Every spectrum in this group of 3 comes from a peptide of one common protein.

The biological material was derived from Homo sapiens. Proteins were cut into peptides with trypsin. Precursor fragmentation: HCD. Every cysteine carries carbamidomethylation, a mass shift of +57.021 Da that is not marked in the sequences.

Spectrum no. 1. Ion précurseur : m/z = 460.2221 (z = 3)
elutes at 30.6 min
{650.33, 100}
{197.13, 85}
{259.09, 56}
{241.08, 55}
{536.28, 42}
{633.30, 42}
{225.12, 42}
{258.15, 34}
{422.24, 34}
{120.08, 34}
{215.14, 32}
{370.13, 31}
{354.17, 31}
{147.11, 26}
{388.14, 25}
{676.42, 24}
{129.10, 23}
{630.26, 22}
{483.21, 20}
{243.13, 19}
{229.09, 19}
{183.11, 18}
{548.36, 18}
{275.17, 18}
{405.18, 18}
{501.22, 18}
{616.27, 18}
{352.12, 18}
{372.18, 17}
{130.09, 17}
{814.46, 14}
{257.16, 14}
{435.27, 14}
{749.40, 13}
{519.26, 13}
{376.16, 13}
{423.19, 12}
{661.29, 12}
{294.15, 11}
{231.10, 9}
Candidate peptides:
  ELEEEVNNFQK (firm, 99%)
Interpreted peaks:
immonium F	120.08
y1-H2O	129.10
y1-NH3	130.09
y1	147.11
a2	215.14
b2-H2O	225.12
internal NN	229.09
internal EE-CO	231.10
internal EE-H2O	241.08
b2	243.13
y2-H2O	257.16
y2-NH3	258.15
internal EE	259.09
y2	275.17
b3-H2O	354.17
internal EEE-H2O	370.13
b3	372.18
internal NNF	376.16
internal EEE	388.14
y3	422.24
b4-H2O	483.21
b4	501.22
y4-NH3	519.26
y4	536.28
b5	630.26
y5-NH3	633.30
y5	650.33
y6	749.40

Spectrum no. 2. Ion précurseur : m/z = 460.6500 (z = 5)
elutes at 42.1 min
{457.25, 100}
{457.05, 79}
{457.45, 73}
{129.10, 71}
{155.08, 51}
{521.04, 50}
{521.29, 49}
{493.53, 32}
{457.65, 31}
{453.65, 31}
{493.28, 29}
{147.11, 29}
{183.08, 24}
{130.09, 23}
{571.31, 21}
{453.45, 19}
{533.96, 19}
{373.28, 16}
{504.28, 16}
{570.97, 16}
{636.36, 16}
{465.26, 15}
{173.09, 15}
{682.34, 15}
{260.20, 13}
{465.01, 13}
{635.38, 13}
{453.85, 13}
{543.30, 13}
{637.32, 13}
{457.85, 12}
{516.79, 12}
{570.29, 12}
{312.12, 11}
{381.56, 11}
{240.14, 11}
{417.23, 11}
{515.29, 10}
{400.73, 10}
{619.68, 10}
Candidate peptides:
  EAELKEAEKELHEKFDLLK (firm, 99%)
Interpreted peaks:
y1-H2O	129.10
y1-NH3	130.09
y1	147.11
a2	173.09
b2-H2O	183.08
y2	260.20
b3-H2O	312.12
y3	373.28
y9(3+)	381.56
parent-H2O(5+)	457.05
parent-NH3(5+)	457.25
parent-NH3(5+) isotope	457.45
parent-NH3(5+) 2nd isotope	457.65
parent-NH3(5+) 3rd isotope	457.85
internal KFDL	504.28
y8(2+)	515.29
y13(3+)	533.96
b10-H2O(2+)	570.29
b5	571.31
y15(3+)	619.68
y5	635.38
y10(2+)	636.36
b6-H2O	682.34

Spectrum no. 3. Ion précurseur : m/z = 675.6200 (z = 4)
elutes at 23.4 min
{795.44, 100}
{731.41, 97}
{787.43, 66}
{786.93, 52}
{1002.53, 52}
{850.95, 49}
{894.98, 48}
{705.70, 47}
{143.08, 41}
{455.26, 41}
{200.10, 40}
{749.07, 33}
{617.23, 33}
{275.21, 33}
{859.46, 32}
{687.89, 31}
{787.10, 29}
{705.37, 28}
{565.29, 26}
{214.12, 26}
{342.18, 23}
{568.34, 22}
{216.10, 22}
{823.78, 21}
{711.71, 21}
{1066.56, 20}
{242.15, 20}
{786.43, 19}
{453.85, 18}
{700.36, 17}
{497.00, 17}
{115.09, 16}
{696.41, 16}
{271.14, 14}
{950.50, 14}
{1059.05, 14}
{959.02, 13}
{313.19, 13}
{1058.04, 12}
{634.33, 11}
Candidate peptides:
  AAAQLLQSQAQQSGAQQTKKDKDKK (firm, 99%)
Interpreted peaks:
a2	115.09
b2	143.08
internal AQ	200.10
b3	214.12
internal QS	216.10
internal QL	242.15
internal AAQ	271.14
y2	275.21
internal AQL	313.19
b4	342.18
b5	455.26
b6	568.34
y12(2+)	687.89
b7	696.41
y13(2+)	731.41
y20(3+)	749.07
y14-H2O(2+)	786.43
y14-NH3(2+)	786.93
y14-NH3(2+) isotope	787.43
y14(2+)	795.44
y15-NH3(2+)	850.95
y15(2+)	859.46
y16(2+)	894.98
y17-NH3(2+)	950.50
y17(2+)	959.02
y18(2+)	1002.53
y19-NH3(2+)	1058.04
y19(2+)	1066.56

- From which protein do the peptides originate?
  Septin-11 (SEPTIN11, Q9NVA2).

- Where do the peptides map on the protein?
  EAELKEAEKELHEKFDLLK (353-371), ELEEEVNNFQK (387-397), AAAQLLQSQAQQSGAQQTKKDKDKK (400-424).

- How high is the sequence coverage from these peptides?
  55 of 429 residues covered (13%).